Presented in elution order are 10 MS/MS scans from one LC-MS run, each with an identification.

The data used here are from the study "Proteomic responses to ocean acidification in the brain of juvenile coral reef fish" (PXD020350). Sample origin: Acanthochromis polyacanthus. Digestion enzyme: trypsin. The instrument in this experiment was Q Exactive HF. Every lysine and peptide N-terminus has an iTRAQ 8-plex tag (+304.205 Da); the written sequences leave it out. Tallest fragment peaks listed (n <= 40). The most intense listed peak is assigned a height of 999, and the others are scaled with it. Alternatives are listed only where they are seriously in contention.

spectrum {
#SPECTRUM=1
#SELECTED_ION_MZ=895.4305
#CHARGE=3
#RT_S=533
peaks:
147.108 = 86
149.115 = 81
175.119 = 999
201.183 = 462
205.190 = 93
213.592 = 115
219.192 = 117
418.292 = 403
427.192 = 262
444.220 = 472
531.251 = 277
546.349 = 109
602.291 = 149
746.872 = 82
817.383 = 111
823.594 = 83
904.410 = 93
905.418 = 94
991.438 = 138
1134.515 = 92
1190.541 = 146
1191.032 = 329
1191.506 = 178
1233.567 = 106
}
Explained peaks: y1+ +R 175.119, y4+ +PGD 444.220, y5+ +S 531.251, y6+ +A 602.291, y8+ +SQ 817.383, y9+ +S 904.410, y10+ +S 991.438, b1+ +L 418.292, b2+ +Q 546.349, b13++ 746.872, y4-NH3+ 427.192, y9+ isotope 905.418
Call: LQSRPGSGSSSGSSNSSSQASPGDR
Estimated confidence: 90%
Modified residues: only the fixed ones
Precursor error: -0.1 ppm
Taxon: Acanthochromis polyacanthus

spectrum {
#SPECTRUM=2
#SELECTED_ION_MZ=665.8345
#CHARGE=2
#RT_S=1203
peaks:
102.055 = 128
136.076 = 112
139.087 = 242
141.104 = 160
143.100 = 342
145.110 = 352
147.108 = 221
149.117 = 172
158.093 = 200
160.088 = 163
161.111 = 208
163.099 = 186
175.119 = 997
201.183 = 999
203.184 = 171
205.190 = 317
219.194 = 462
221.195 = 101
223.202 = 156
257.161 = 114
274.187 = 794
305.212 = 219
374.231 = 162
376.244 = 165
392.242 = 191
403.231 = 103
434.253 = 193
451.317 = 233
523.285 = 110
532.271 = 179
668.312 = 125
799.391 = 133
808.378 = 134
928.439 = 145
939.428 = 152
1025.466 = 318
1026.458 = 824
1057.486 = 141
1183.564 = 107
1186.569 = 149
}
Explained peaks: y1+ +R 175.119, y2+ +V 274.187, y3+ +E 403.231, y4+ +E 532.271, y6+ +FE 808.378, y7+ +M 939.428, b1+ +S 392.242, b2+ +M 523.285, b4+ +FE 799.391, b5+ +E 928.439, b6+ +E 1057.486, y1-NH3+ 158.093, y2-NH3+ 257.161, immonium E 102.055, whole tag 305.212
Call: SMFEEEVR
Estimated confidence: 99%
Modified residues: only the fixed ones
Precursor error: +0.2 ppm
Taxon: Acanthochromis polyacanthus

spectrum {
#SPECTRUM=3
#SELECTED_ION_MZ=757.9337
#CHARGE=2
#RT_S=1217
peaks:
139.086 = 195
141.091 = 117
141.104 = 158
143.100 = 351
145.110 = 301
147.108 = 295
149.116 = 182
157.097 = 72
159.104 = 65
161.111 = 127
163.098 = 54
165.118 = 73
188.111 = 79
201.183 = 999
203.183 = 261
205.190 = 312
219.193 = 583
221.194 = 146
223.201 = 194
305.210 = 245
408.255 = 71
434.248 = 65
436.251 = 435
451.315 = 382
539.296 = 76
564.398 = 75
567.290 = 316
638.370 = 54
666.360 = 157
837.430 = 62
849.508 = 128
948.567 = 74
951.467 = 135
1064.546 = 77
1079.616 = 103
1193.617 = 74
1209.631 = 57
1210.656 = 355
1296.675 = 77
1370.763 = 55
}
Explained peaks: y1+ +K 451.315, y2+ +L 564.398, y5+ +GNN 849.508, y6+ +V 948.567, y7+ +M 1079.616, b1+ +M 436.251, b2+ +M 567.290, b3+ +V 666.360, b5+ +GN 837.430, b6+ +N 951.467, b7+ +L 1064.546, a1+ 408.255, a2+ 539.296, a3+ 638.370, whole tag 305.210
Call: MMVGNNLK
Estimated confidence: 99%
Modified residues: only the fixed ones
Precursor error: -2.7 ppm
Taxon: Acanthochromis polyacanthus

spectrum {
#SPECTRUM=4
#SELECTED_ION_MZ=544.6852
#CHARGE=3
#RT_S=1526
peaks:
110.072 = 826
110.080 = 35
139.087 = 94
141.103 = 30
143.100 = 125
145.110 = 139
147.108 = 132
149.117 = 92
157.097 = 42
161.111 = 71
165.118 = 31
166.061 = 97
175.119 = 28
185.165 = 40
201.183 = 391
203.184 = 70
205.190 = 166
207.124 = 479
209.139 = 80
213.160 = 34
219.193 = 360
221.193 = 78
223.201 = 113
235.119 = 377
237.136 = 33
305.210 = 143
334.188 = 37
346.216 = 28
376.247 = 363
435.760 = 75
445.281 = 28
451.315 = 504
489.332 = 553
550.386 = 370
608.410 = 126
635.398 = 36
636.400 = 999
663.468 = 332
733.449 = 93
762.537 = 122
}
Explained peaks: y1+ +K 451.315, y2+ +V 550.386, y3+ +L 663.468, y4+ +V 762.537, b1+ +A 376.247, b2+ +L 489.332, b3+ +F 636.400, b4+ +P 733.449, b5++ +H 435.760, a3+ 608.410, internal VL-CO 185.165, internal PH-CO 207.124, internal HV-CO 209.139, internal VL 213.160, internal PH 235.119, internal HV 237.136, internal PHV 334.188, immonium H 110.072, whole tag 305.210
Call: ALFPHVLVK
Estimated confidence: 99%
Modified residues: only the fixed ones
Precursor error: -2.8 ppm
Taxon: Acanthochromis polyacanthus

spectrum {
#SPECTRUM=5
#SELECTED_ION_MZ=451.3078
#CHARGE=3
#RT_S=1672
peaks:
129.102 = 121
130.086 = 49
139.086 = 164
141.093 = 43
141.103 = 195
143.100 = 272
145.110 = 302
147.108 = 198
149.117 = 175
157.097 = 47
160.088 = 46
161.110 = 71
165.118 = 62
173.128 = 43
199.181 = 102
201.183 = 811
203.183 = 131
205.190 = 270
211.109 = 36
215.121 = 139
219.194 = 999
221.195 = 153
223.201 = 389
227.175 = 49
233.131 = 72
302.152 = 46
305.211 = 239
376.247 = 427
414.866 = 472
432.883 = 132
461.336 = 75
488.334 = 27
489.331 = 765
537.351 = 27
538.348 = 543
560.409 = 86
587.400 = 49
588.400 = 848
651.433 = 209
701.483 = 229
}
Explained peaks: y2+ +SK 538.348, y3+ +L 651.433, b1+ +A 376.247, b2+ +L 489.331, b3+ +V 588.400, b4+ +I 701.483, a2+ 461.336, a3+ 560.409, whole tag 305.211
Call: ALVILSK
Estimated confidence: 99%
Modified residues: only the fixed ones
Precursor error: -3.3 ppm
Taxon: Acanthochromis polyacanthus

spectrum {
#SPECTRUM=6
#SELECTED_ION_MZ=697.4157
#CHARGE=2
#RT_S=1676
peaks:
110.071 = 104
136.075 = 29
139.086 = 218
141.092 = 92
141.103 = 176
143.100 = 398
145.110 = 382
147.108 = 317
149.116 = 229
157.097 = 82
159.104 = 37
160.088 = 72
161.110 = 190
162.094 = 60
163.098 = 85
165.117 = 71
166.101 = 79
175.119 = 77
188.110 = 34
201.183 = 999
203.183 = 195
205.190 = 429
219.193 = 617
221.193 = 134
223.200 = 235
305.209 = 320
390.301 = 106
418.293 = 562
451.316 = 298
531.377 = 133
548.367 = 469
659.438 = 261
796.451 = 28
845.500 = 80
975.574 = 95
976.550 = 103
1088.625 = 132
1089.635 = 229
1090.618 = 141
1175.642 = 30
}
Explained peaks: y1+ +K 451.316, y6+ 976.550, b1+ +L 418.293, b5+ 796.451, a1+ 390.301
Call: LSGFSFK
Estimated confidence: 90%
Modified residues: only the fixed ones
Precursor error: -4.2 ppm
Taxon: Acanthochromis polyacanthus

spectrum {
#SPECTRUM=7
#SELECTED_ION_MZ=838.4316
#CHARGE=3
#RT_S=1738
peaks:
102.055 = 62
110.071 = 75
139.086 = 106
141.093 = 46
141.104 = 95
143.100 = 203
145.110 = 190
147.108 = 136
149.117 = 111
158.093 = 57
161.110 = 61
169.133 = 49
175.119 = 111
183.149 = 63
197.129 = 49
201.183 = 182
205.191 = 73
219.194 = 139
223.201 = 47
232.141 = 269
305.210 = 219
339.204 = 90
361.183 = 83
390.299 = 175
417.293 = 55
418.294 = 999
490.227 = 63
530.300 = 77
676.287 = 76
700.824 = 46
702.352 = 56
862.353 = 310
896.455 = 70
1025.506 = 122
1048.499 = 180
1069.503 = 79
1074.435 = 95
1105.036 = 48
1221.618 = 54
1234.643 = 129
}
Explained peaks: y1+ +R 175.119, y2+ +G 232.141, y3+ +E 361.183, y4+ +E 490.227, y6+ +GE 676.287, y8+ +GE 862.353, y10+ +PD 1074.435, y13++ +AVR 700.824, y19++ 1048.499, b1+ +L 418.294, y1-NH3+ 158.093, a1+ 390.299, internal PLQ 339.204, immonium E 102.055, whole tag 305.210
Call: LPLQLEDAVRPDGEGEEEGR
Estimated confidence: 90%
Modified residues: only the fixed ones
Precursor error: +0.7 ppm

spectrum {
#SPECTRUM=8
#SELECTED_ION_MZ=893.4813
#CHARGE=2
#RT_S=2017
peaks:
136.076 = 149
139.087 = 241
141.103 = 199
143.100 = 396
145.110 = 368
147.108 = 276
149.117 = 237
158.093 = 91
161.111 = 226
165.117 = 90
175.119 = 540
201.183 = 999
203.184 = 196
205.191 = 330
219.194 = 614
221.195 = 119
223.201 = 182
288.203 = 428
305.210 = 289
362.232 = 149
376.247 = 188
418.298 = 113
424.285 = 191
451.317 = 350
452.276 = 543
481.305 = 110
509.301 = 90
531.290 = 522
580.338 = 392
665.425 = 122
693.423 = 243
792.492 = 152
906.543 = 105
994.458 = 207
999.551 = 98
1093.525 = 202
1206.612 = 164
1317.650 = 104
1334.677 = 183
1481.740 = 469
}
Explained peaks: y1+ +R 175.119, y2+ +L 288.203, y4+ +NE 531.290, y8+ 994.458, y9+ +V 1093.525, y10+ +L 1206.612, y11+ +Q 1334.677, b1+ +F 452.276, b2+ +Q 580.338, b3+ +L 693.423, b4+ +V 792.492, b5+ +N 906.543, y1-NH3+ 158.093, y11-NH3+ 1317.650, a1+ 424.285, a3+ 665.425, whole tag 305.210
Call: FQLVNFSDNELR
Estimated confidence: 90%
Modified residues: only the fixed ones
Precursor error: +6.5 ppm

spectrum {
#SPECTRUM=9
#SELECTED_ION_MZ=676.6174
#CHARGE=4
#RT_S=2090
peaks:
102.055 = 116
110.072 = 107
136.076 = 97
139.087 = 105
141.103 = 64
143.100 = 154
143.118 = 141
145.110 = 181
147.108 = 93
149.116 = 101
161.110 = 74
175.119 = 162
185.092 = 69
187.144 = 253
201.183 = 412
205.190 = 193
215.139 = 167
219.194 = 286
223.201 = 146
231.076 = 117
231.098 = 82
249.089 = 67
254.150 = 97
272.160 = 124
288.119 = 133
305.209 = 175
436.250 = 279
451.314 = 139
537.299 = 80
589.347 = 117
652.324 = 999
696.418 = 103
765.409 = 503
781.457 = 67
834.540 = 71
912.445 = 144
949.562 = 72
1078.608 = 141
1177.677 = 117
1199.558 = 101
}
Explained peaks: y1+ +R 175.119, y4+ +INK 834.540, y5+ +D 949.562, y6+ +E 1078.608, y7+ +V 1177.677, y7++ 589.347, y9++ +TI 696.418, y11++ +GI 781.457, b1+ +M 436.250, b2+ +T 537.299, b3+ +D 652.324, b4+ +I 765.409, b5+ +M[Oxidation] 912.445, b8+ +TEG 1199.558, internal IT-CO 187.144, internal IT 215.139, internal TE 231.098, internal M[Oxidation]T 249.089, internal GIT-H2O 254.150, internal GIT 272.160, internal TEG 288.119, immonium E 102.055, whole tag 305.209
Call: MTDIM[Oxidation]TEGITIVEDINKR
Estimated confidence: 99%
Modified residues: oxidation on M5
Precursor error: -1.4 ppm

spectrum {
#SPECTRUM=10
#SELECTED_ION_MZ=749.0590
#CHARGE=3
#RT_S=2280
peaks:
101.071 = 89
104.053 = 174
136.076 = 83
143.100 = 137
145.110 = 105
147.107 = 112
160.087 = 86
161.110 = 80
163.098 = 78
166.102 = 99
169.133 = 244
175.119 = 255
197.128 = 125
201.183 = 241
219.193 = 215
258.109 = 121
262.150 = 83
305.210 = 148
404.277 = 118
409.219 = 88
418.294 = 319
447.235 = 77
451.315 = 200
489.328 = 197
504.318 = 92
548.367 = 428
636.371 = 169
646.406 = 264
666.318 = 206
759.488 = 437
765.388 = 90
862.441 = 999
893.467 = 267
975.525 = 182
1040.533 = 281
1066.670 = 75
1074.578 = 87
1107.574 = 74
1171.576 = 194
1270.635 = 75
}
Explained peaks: y1+ +R 175.119, y3+ +SF 409.219, y6+ +GAE 666.318, y7+ +V 765.388, y8+ +P 862.441, y9+ +L 975.525, y10+ +V 1074.578, b1+ +L 418.294, b2+ +A 489.328, b3+ +M[Oxidation] 636.371, b5+ +QE 893.467, b6+ +F 1040.533, b7+ +M 1171.576, b8+ +V 1270.635, b7-CH4SO+ 1107.574, internal PV-CO 169.133, internal PV 197.128, internal QE 258.109, immonium Q 101.071, immonium M 104.053, whole tag 305.210
Call: LAM[Oxidation]QEFMVLPVGAESFR
Estimated confidence: 99%
Modified residues: oxidation on M3
Precursor error: -1.7 ppm